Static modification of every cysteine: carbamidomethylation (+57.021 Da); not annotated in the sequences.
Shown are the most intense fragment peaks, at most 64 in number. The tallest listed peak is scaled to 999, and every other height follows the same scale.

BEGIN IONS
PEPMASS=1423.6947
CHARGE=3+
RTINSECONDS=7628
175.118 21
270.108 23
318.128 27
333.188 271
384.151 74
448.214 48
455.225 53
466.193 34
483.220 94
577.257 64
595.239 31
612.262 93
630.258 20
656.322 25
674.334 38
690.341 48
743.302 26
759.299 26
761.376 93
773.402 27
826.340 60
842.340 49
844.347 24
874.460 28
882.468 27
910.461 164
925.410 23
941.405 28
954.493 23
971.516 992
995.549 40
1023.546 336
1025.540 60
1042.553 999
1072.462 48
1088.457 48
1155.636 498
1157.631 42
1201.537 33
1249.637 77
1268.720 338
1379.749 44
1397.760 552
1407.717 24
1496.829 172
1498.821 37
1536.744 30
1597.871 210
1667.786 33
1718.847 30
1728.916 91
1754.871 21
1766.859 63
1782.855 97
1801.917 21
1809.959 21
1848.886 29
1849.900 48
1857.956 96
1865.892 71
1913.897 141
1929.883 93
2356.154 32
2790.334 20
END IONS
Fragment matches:
- y1 +R, 175.118
- y3 +GT, 333.188
- y4 +D, 448.214
- y5 +E, 577.257
- y6 +I, 690.341
- y7 +A, 761.376
- y8 +I, 874.460
- y9 +P, 971.516
- y10 +A, 1042.553
- y11 +I, 1155.636
- y12 +L, 1268.720
- y13 +E, 1397.760
- y14 +V, 1496.829
- y15 +T, 1597.871
- y16 +M, 1728.916
- y17 +E, 1857.956
- b3 +TTD, 318.128
- b7, 674.334
- b8 +V, 773.402
- b9 +H, 910.461
- b10 +L, 1023.546
- b12 +PE, 1249.637
- b14 +GT, 1407.717
- b15 +E, 1536.744
- b17 +M(ox)V, 1782.855
- b18 +M(ox), 1929.883
- y9-NH3, 954.493
- y13-H2O, 1379.749
- b7-H2O, 656.322
- b17-CH4SO, 1718.847
- b18-CH4SO, 1865.892
- a9, 882.468
- a10, 995.549
- internal-PGD, 270.108
- internal-PGDN, 384.151
- internal-PGDNV, 483.220
- internal-PGDNVE, 612.262
Possible identities:
- TTDVTGVVHLPEGTEM(ox)VM(ox)PGDNVEMTVELIAPIAIEDGTR [60%]
- TTDVTGVVHLPEGTEMVM(ox)P(ox)GDNVEMTVELIAPIAIEDGTR [30%]
- TTDVTGVVHLPEGTEMVM(ox)PGDNVEM(ox)TVELIAPIAIEDGTR [5%]
Neutral mass: 4268.062 Da

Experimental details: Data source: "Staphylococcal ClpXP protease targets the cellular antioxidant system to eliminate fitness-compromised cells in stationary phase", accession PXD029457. Sample organism: Staphylococcus aureus. Proteins were digested with trypsin. Mass spectrometer: Orbitrap Fusion Lumos.